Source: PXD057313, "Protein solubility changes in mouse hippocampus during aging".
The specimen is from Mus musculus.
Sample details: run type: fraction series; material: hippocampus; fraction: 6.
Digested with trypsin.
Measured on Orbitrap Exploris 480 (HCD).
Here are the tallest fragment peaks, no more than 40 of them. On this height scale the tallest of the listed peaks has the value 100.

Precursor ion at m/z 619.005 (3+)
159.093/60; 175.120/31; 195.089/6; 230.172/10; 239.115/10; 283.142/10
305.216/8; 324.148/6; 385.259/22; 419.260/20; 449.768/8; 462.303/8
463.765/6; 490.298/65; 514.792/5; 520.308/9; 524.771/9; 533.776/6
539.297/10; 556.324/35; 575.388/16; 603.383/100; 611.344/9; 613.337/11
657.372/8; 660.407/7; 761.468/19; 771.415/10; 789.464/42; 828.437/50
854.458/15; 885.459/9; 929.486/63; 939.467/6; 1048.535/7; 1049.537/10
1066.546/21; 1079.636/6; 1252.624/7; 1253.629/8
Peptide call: (+304.21)-NALWHTGNTPGQVR [high, 99%]
Theoretical neutral mass: 1853.9821 Da
Explained intensity: 83%
Bond coverage: 10 of 13
From protein: Thrombospondin-1 (Thbs1, P35441)
Position in protein: 1078-1091
Neutral mass: 1853.993 Da
Stretches of unproven order: P10-V13
Ion assignments:
175.120  y1
556.324  y5
657.372  y6
771.415  y7
828.437  y8
929.486  y9
1066.546  y10
533.776  y10++
1252.624  y11
419.260  b1
490.298  b2
603.383  b3
789.464  b4
463.765  b5++
539.297  y5-NH3
1048.535  y10-H2O
524.771  y10-H2O++
462.303  a2
575.388  a3
761.468  a4
239.115  int HT
283.142  int PGQ
324.148  int WH
159.093  imm. W
305.216  tag ion
1253.629  y11 M+1